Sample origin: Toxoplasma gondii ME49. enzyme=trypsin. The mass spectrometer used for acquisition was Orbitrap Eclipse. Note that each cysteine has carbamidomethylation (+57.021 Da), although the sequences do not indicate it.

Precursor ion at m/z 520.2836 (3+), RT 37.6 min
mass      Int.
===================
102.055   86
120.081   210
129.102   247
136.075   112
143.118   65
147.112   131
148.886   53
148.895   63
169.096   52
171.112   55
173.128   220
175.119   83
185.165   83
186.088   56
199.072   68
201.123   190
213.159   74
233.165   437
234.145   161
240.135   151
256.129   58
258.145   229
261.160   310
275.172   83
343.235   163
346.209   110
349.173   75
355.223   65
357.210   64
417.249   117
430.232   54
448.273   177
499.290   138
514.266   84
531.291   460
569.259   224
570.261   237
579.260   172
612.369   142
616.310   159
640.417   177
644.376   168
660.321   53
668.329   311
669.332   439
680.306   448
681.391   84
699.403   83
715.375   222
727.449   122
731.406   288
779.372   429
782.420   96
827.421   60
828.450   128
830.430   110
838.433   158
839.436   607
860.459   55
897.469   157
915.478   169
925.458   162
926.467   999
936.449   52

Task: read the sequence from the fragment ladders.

The precursor, m/z 520.2836 with charge state 3+, has neutral mass 1557.829 Da.

Reading from the C-terminal end, the y series starts at water plus a proton (19.018):
y1 147.112: +128.094 = K
y2 275.172: +128.060 = Q
y3 346.209: +71.037 = A
y4 417.249: +71.040 = A
y5 531.291: +114.042 = N
y6 644.376: +113.085 = L/I
y7 731.406: +87.030 = S
y8 860.459: +129.053 = E
Between the last y ion and the whole peptide (MH+): 698.38 = a stretch of undetermined residues

b ladder, starting at 1.007 for a proton, read from the N-terminus:
b 499.290: +498.283 = a stretch of undetermined residues
b 612.369: +113.079 = L/I
b 699.403: +87.034 = S
b 828.450: +129.047 = E
b 915.478: +87.028 = S

Reading, N- to C-terminus: [498.283]LSESLNAAQK (unresolved stretches are given as masses). Mass does not tell L from I, so L stands for either.

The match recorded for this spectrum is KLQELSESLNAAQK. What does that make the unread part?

- KLQE: calculated 498.280, observed 498.283
Whole peptide: calculated 1557.836 Da, measured 1557.829.

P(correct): 90%
Fragment ions:
m/z 102.06: imm. E
m/z 129.10: y1-H2O
m/z 147.11: y1
m/z 258.15: y2-NH3
m/z 275.17: y2
m/z 346.21: y3
m/z 417.25: y4
m/z 499.29: b4
m/z 514.27: y5-NH3
m/z 531.29: y5
m/z 612.37: b5
m/z 644.38: y6
m/z 681.39: b6-H2O
m/z 699.40: b6
m/z 731.41: y7
m/z 828.45: b7
m/z 860.46: y8
m/z 897.47: b8-H2O
m/z 915.48: b8